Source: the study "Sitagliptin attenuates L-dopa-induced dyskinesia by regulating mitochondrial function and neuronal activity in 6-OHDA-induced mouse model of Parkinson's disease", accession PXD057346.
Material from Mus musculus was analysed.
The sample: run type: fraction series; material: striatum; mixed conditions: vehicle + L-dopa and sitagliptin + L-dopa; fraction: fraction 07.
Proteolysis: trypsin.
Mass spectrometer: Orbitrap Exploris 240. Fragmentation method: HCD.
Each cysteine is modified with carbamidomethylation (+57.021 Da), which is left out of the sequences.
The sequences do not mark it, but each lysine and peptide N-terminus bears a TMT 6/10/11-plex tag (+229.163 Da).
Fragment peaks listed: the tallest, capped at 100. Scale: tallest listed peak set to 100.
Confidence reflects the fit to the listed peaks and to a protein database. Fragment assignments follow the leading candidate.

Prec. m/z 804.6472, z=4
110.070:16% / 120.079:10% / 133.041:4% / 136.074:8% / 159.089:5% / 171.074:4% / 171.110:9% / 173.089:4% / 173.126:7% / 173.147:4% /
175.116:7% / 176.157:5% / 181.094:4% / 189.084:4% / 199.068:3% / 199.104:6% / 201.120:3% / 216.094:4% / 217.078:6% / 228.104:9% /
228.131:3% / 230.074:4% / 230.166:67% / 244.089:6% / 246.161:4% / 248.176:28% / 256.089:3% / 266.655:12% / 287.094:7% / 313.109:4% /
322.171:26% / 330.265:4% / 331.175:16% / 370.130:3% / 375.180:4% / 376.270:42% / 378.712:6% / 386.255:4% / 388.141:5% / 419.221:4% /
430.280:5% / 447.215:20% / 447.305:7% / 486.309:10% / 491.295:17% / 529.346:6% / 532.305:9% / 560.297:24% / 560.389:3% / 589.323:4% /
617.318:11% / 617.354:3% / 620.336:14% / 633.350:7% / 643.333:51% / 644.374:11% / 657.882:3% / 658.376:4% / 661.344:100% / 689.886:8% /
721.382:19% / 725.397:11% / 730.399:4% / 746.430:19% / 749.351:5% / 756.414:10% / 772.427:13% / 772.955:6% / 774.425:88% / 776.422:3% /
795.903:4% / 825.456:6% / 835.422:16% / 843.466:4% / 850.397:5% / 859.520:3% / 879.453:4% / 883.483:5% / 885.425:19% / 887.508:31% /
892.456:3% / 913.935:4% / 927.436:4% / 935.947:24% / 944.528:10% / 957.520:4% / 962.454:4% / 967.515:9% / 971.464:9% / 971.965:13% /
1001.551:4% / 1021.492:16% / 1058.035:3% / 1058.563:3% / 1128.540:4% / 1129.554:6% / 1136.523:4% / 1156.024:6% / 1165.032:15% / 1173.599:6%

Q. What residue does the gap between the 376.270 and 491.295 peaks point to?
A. gap=115.025; residue=aspartate (D); residue mass=115.027

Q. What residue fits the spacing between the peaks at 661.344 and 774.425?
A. The residue mass of leucine or isoleucine (L/I) is 113.084, which matches the gap of 113.081.

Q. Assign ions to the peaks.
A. 133.041 is immonium C(cam) | 159.089 is immonium W | 171.110 is internal IG | 173.089 is internal TA | 189.084 is internal DT-CO | 199.068 is internal DT-H2O | 216.094 is internal NT | 217.078 is internal DT | 228.131 is internal IGG | 230.074 is internal GGD | 230.166 is intact tag | 287.094 is internal GGGD | 376.270 is y1 | 419.221 is a2 | 447.215 is b2 | 491.295 is y2 | 532.305 is a3 | 560.297 is b3 | 589.323 is internal CAK | 620.336 is y3 | 633.350 is a4 | 643.333 is b4-H2O | 658.376 is internal KWN | 661.344 is b4 | 689.886 is y7++ | 721.382 is y4 | 725.397 is y8++ | 746.430 is a5 | 749.351 is internal CCAK | 756.414 is b5-H2O | 774.425 is b5 | 835.422 is y5 | 859.520 is a6 | 885.425 is y10++ | 887.508 is b6 | 927.436 is y11-NH3++ | 935.947 is y11++ | 944.528 is b7 | 962.454 is y12-H2O++ | 971.464 is y12++ | 971.965 is y12++ isotope | 1001.551 is b8 | 1021.492 is y6 | 1058.563 is b9 | 1136.523 is y16++ | 1156.024 is y17-H2O++ | 1165.032 is y17++ | 1173.599 is b10

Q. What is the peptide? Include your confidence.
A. GCITIIGGGDTATCCAKWNTEDK (prob. 0.99)

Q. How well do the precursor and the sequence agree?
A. Compared with the calculated m/z (804.6580), the error amounts to -13.4 ppm.

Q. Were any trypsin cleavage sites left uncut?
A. 1 in total, after K17.

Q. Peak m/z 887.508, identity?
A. The peak at m/z 887.508 belongs to b6, i.e. the first 6 residues (GCITII), charge 1+.

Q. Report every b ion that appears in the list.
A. b2, b3, b4, b5, b6, b7, b8, b9 and b10.